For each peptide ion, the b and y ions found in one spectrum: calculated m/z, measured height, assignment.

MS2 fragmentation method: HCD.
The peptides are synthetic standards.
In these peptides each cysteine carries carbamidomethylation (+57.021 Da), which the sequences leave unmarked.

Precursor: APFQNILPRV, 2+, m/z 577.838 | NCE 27
118.086 2 y1+
169.097 21 b2+
274.187 5 y2+
316.166 13 b3+
371.240 74 y3+
420.259 3 y7++
444.224 18 b4+
484.324 52 y4+
493.793 15 y8++
519.298 10 b9++
542.319 100 y9++
558.267 10 b5+
597.408 26 y5+
671.351 19 b6+
711.451 62 y6+
784.435 23 b7+
839.510 44 y7+
881.488 1 b8+
986.578 50 y8+
1083.631 2 y9+

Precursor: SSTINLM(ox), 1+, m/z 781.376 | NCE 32
166.053 100 y1+
276.119 29 b3+
279.137 99 y2+
389.203 19 b4+
393.180 54 y3+
503.246 16 b5+
616.330 23 b6+

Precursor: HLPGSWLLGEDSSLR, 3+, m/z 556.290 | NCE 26
175.119 3 y1+
251.150 7 b2+
288.203 1 y2+
339.672 9 b6++
375.235 2 y3+
396.214 14 b7++
438.725 12 y8++
452.756 2 b8++
462.267 11 y4+
481.266 2 b9++
492.257 5 b5+
577.294 21 y5+
660.333 8 y12++
678.336 53 b6+
706.337 15 y6+
763.358 100 y7+
791.420 53 b7+
876.442 35 y8+
904.504 5 b8+
989.526 3 y9+

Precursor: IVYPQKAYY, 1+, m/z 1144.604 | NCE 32
213.160 23 b2+
345.145 6 y2+
376.223 12 b3+
473.276 5 b4+
544.277 62 y4+
601.334 5 b5+
672.335 6 y5+
729.429 6 b6+
769.388 100 y6+
800.466 55 b7+
932.451 34 y7+
963.530 25 b8+

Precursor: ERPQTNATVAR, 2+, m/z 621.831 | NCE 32
175.119 34 y1+
246.156 4 y2+
286.151 41 b2+
345.224 3 y3+
399.199 3 b7++
430.733 2 y8++
446.272 3 y4+
449.723 5 b8++
479.259 49 y9++
511.262 2 b4+
517.309 4 y5+
557.310 94 y10++
612.310 2 b5+
631.352 7 y6+
726.353 2 b6+
732.400 15 y7+
797.390 5 b7+
860.458 5 y8+
898.438 14 b8+
957.511 100 y9+
997.506 16 b9+
1068.543 23 b10+

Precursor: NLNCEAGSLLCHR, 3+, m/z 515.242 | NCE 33
175.119 48 y1+
228.134 56 b2+
236.608 3 y3++
293.150 8 y4++
312.178 30 y2+
342.177 6 b3+
349.692 12 y5++
393.208 8 y6++
421.719 20 y7++
457.237 25 y8++
472.209 100 y3+
521.759 11 y9++
585.293 84 y4+
601.774 39 y10++
658.795 53 y11++
698.377 30 y5+
785.409 27 y6+
842.430 86 y7+
913.467 66 y8+
1042.510 33 y9+

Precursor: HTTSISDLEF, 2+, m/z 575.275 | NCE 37
166.086 100 y1+
239.114 41 b2+
340.162 5 b3+
427.194 23 b4+
540.278 13 b5+
627.310 7 b6+
742.337 85 b7+
855.421 12 b8+
984.463 6 b9+

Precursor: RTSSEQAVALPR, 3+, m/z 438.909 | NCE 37
175.119 31 y1+
272.172 32 y2+
281.135 2 b5++
345.188 8 b3+
385.256 20 y3+
432.220 19 b4+
456.293 100 y4+
555.361 43 y5+
561.263 56 b5+
626.398 25 y6+
689.321 34 b6+
754.457 2 y7+
760.358 22 b7+